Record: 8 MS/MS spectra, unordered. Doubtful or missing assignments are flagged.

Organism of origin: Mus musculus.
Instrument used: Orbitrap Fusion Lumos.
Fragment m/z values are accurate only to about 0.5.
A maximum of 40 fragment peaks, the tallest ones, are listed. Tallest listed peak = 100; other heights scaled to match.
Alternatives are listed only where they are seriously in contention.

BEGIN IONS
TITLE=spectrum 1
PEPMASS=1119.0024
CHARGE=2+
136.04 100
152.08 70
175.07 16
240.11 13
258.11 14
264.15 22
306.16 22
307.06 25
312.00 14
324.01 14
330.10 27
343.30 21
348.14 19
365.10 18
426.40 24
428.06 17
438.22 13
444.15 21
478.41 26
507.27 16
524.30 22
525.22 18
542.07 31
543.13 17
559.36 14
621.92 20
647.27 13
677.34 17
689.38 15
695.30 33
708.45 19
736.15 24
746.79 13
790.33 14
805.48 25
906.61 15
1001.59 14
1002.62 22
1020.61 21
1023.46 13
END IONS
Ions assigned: nothing assigned
Peptide: no reliable match

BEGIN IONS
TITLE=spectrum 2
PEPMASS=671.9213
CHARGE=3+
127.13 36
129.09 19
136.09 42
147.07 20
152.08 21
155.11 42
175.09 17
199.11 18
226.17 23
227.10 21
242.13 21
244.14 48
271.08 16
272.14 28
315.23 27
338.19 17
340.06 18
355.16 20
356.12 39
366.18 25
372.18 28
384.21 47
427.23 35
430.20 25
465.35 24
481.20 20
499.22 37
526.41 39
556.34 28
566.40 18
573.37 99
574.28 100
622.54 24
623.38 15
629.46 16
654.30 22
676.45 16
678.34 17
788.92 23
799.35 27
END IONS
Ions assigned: a2 at 127.13, y1-18 at 129.09, y1 at 147.07, b2 at 155.11, y2-18 at 226.17, b3 at 242.13, y2 at 244.14, y3 at 315.23, y6 at 678.34
Peptide: GPSPEGS(+79.97)SSSESS(+79.97)PEHAPK [unlikely]; GPSPEGSSSSES(+79.97)S(+79.97)PEHAPK [unlikely]; GPSPEGSSSS(+79.97)ESS(+79.97)PEHAPK [unlikely]; GPSPEGSS(+79.97)SSESS(+79.97)PEHAPK [unlikely]

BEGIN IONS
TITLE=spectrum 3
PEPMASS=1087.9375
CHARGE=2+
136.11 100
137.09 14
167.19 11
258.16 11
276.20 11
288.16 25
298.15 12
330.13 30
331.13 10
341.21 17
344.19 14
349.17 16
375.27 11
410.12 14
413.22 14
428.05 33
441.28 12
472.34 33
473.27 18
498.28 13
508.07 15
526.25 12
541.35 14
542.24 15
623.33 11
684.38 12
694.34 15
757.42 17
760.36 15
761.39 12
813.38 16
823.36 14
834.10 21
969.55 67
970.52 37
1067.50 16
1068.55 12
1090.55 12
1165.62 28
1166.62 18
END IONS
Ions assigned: nothing assigned
Peptide: no reliable match

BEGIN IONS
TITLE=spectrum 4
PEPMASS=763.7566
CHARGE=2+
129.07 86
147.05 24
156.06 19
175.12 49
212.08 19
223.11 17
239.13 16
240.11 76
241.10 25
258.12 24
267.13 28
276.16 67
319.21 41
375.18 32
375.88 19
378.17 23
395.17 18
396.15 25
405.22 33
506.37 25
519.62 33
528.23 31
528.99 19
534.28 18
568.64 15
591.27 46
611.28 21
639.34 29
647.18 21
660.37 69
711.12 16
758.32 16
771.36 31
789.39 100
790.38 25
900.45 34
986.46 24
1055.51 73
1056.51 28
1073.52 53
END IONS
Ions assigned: y1 at 175.12, b2-18 at 240.11, b2 at 258.12, y2 at 276.16, y7-98^2 at 395.17, y3 at 405.22, y4 at 534.28, y5 at 591.27, y6-98 at 660.37, y6 at 758.32, y7-98 at 789.39, y7-98 iso1 at 790.38
Peptide: EQS(+79.97)SQES(+79.97)GEETR [likely]; EQSS(+79.97)QES(+79.97)GEETR [unlikely]
Source protein: Secretogranin-1 (Chgb, P16014)

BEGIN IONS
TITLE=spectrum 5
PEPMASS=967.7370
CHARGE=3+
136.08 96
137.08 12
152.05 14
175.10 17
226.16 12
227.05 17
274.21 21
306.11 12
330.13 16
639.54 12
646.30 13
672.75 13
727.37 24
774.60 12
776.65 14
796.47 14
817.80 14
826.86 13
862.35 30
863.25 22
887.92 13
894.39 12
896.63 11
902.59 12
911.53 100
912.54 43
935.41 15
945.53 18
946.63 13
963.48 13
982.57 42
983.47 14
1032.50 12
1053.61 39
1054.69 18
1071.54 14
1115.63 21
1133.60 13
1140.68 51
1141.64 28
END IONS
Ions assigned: nothing assigned
Peptide: unidentified

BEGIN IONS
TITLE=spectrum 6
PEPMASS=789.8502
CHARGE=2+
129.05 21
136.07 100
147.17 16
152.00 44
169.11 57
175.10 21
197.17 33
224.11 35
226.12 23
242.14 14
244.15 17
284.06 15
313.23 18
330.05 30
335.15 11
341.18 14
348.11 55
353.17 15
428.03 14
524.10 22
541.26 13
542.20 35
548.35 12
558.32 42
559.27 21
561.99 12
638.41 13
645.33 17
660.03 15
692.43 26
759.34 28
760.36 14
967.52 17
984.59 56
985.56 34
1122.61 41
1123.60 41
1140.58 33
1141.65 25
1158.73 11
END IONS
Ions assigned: y1 at 175.10, b3-18 at 224.11, b3 at 242.14, a4 at 313.23, b4 at 341.18, y5-17 at 541.26, y5 at 558.32, y5 iso1 at 559.27, y6 at 645.33, y7 at 759.34, y7 iso1 at 760.36, y9-17 at 967.52, y9 at 984.59, y9 iso1 at 985.56, y11-98 at 1140.58, y11-98 iso1 at 1141.65
Peptide: GSPVSS(+79.97)PQNSPGTQR [probable]; GSPVS(+79.97)SPQNSPGTQR [unlikely]
Bonds covered: 7 of 14
Source protein: E3 ubiquitin-protein ligase HECW2 (Hecw2, Q6I6G8)
Order not fixed by the main ion series: G1-P3, S5-S6, P7-Q8, P11-Q14

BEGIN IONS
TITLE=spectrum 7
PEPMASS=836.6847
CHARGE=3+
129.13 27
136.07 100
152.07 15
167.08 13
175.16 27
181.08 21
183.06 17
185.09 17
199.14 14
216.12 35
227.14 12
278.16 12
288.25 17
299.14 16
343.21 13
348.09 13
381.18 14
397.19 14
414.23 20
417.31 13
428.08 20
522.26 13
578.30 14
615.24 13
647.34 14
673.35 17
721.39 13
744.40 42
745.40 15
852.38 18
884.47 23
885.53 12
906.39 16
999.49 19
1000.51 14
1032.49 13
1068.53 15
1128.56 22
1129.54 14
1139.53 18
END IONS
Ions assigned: y1 at 175.16, b2 at 216.12, y2 at 288.25, b3-98 at 299.14, b3 at 397.19, y3 at 417.31, y5 at 647.34, y6 at 744.40, y6 iso1 at 745.40, y8-98 at 884.47, y8-98 iso1 at 885.53, y9-98 at 999.49, y9-98 iso1 at 1000.51, y10-98 at 1128.56, y10-98 iso1 at 1129.54
Peptide: SKT(+79.97)PPSNLS(+79.97)PIEDAS(+79.97)PTEELR [likely]; SKT(+79.97)PPS(+79.97)NLSPIEDAS(+79.97)PTEELR [unlikely]
Source protein: Protein bassoon (Bsn, O88737)

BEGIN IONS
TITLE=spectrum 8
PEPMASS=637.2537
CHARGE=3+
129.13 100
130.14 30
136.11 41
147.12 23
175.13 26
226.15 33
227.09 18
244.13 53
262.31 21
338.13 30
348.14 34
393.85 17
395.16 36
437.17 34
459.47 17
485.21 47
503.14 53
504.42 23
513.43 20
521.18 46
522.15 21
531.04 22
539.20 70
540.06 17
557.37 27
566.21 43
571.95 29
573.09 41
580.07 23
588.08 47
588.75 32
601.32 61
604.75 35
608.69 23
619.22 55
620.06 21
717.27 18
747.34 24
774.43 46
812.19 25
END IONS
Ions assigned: nothing assigned
Peptide: no peptide assigned